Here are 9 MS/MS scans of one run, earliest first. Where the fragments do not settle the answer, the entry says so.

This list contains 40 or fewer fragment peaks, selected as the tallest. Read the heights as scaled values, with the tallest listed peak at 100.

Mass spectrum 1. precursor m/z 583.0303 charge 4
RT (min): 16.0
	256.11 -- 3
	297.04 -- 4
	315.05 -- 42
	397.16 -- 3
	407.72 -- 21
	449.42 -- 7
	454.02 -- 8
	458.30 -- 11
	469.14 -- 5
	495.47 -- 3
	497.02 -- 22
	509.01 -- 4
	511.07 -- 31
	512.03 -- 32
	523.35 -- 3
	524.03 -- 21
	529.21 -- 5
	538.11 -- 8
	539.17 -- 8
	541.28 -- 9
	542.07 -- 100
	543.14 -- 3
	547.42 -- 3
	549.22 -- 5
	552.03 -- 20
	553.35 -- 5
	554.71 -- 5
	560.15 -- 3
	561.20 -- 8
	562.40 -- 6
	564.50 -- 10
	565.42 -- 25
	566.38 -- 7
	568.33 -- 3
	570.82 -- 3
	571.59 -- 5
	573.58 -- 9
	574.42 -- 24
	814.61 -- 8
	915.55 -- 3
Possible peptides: no reliable match

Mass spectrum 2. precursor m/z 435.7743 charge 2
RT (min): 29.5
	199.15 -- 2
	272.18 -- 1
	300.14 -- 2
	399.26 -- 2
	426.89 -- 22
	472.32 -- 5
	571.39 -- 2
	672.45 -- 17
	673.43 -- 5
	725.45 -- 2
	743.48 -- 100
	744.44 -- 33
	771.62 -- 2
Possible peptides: no reliable match

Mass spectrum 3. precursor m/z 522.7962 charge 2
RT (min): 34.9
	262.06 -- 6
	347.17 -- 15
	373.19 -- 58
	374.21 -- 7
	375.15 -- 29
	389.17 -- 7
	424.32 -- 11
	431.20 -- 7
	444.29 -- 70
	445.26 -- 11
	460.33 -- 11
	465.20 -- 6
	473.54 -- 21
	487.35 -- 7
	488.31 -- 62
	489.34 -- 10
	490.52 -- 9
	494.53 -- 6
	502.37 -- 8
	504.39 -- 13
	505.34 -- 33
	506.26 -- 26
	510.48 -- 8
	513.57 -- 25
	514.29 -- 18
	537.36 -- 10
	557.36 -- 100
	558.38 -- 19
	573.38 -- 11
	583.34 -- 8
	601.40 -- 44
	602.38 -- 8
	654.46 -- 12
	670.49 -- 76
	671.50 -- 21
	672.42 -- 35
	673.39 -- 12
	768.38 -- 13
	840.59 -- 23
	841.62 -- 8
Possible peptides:
1. GM[+15.9949]GLILAPTR - confident
Matched intensity: 75%
Fragment matches:
b3	262.06
a4	347.17
y3	373.19
y3 isotope	374.21
b4	375.15
y4	444.29
y4 isotope	445.26
a5	460.33
b5	488.31
b5 isotope	489.34
y9 2+	494.53
y5	557.36
y5 isotope	558.38
a6	573.38
b6-H2O	583.34
b6	601.40
b6 isotope	602.38
b7-H2O	654.46
y6	670.49
y6 isotope	671.50
b7	672.42
b7 isotope	673.39
y8	840.59
y8 isotope	841.62

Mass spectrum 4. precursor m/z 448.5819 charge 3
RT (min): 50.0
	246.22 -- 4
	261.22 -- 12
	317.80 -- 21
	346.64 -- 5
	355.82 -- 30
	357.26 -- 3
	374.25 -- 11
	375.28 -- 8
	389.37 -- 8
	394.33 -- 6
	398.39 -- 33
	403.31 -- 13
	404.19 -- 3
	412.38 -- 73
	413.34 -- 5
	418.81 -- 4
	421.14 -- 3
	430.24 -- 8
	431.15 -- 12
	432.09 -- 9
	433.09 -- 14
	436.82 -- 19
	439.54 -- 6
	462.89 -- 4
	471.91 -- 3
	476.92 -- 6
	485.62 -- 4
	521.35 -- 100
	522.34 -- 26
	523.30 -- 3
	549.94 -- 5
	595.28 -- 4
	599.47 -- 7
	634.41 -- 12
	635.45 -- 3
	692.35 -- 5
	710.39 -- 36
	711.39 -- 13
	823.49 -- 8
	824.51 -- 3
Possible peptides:
1. GIHLSSDIFQVK - confident
Matched intensity: 73%
Fragment matches:
y2	246.22
y4 2+	261.22
y5 2+	317.80
b7 2+	355.82
y3-NH3	357.26
y3	374.25
b4-H2O or b8-H2O 2+	403.31
b8 2+	412.38
y7 2+	418.81
b4	421.14
b9-H2O 2+	476.92
y4	521.35
y4 isotope	522.34
b10 2+	549.94
b6	595.28
b11 2+	599.47
y5	634.41
y5 isotope	635.45
b7-H2O	692.35
b7	710.39
b7 isotope	711.39
b8	823.49
b8 isotope	824.51

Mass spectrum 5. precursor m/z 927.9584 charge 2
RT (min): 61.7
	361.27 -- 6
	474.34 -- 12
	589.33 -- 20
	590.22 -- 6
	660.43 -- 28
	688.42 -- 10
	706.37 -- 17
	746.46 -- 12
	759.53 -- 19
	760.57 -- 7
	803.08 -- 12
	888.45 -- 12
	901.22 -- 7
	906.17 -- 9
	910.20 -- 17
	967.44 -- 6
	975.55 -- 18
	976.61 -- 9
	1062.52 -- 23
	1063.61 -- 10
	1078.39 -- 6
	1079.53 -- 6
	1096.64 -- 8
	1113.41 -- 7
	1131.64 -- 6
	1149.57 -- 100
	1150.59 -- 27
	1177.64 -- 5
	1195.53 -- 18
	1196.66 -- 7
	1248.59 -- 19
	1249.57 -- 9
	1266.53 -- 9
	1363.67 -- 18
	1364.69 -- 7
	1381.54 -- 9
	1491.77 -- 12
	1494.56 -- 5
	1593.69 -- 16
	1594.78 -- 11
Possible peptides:
1. SYIQDVSSSEVADLVSR - confident
Matched intensity: 88%
Fragment matches:
y3	361.27
y4	474.34
y5	589.33
y6	660.43
b6-H2O	688.42
b6	706.37
y14 2+	746.46
y7	759.53
y7 isotope	760.57
y15 2+	803.08
y8	888.45
b9	967.44
y9	975.55
y9 isotope	976.61
y10	1062.52
y10 isotope	1063.61
b10-H2O	1078.39
b10	1096.64
y11-H2O	1131.64
y11	1149.57
y11 isotope	1150.59
b11-H2O	1177.64
b11	1195.53
b11 isotope	1196.66
y12 or b12-H2O	1248.59
b12	1266.53
y13	1363.67
b13	1381.54
y14	1491.77
b14	1494.56
b15	1593.69
b15 isotope	1594.78

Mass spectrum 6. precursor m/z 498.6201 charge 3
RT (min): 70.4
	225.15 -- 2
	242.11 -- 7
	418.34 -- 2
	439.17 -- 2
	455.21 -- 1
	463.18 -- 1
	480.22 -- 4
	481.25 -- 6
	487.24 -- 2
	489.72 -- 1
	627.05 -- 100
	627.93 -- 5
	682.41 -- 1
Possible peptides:
1. LQPVELLFHLER - possible
Fragment matches:
b2	242.11
y10 2+	627.05

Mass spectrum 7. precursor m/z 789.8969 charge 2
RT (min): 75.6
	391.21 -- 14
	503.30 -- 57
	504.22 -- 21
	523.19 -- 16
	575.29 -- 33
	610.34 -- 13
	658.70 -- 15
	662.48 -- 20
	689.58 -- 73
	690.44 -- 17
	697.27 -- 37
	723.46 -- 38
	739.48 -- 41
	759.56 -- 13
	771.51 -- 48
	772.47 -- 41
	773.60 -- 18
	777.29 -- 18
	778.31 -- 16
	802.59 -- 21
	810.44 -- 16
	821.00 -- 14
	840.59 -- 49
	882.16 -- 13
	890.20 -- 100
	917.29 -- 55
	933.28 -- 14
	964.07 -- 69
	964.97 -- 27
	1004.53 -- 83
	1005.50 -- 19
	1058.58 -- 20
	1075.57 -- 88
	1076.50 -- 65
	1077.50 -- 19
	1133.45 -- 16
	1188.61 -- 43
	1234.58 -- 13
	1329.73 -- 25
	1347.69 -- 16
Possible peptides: unassigned

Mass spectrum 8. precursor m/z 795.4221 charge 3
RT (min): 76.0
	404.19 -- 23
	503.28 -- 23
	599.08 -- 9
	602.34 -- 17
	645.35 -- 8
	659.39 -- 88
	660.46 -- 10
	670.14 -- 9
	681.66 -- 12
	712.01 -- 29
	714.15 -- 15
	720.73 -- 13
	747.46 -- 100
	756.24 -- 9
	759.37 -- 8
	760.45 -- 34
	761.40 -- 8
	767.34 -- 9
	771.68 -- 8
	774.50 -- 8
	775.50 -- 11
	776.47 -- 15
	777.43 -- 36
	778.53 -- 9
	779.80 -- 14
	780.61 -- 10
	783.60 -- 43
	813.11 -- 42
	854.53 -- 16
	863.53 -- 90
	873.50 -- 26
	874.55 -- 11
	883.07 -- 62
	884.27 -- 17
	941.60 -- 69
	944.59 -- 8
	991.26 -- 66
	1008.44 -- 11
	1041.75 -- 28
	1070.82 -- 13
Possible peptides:
1. LLDM[+15.9949]GVESFFLATALTGVVTQR - probable
Matched intensity: 76%
Fragment matches:
y3	404.19
y4	503.28
y5	602.34
b6	645.35
y6	659.39
y6 isotope	660.46
b13-H2O 2+	712.01
b13 2+	720.73
b14-H2O 2+	747.46
y7	760.45
y7 isotope	761.40
b7	774.50
b15 2+	813.11
b16-H2O 2+	854.53
b16 2+	863.53
y8	873.50
y8 isotope	874.55
b17-H2O 2+	883.07
b18 2+	941.60
y9	944.59
b19 2+	991.26
b9	1008.44
b20 2+	1041.75

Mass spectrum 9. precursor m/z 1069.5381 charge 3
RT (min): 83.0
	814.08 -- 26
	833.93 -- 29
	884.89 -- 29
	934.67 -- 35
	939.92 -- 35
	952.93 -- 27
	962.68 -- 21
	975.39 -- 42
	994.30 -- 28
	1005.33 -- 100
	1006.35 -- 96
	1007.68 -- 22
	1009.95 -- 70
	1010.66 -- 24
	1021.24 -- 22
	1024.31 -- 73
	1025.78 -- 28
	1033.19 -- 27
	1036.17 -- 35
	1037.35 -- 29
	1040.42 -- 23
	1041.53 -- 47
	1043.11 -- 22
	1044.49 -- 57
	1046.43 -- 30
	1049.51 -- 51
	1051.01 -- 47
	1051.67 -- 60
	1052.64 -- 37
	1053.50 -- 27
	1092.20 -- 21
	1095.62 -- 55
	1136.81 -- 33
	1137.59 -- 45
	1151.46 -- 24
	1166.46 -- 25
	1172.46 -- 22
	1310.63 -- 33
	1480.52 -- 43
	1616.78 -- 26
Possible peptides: no confident match

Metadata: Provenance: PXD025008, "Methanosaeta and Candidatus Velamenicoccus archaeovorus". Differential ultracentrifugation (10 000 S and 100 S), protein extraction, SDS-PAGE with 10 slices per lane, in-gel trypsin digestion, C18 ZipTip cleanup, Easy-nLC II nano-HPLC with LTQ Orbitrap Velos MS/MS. Sample details: run type: fraction series; organism: Methanosaeta and Candidatus Velamenicoccus archaeovorus (enrichment culture); material: cells; medium: methanogenic medium with limonene as carbon source; fraction: gel slice 01. Digestion was done with trypsin. Tandem mass spectra were obtained on LTQ Orbitrap Velos by means of CID fragmentation. Fragment tolerance: 0.5 m/z.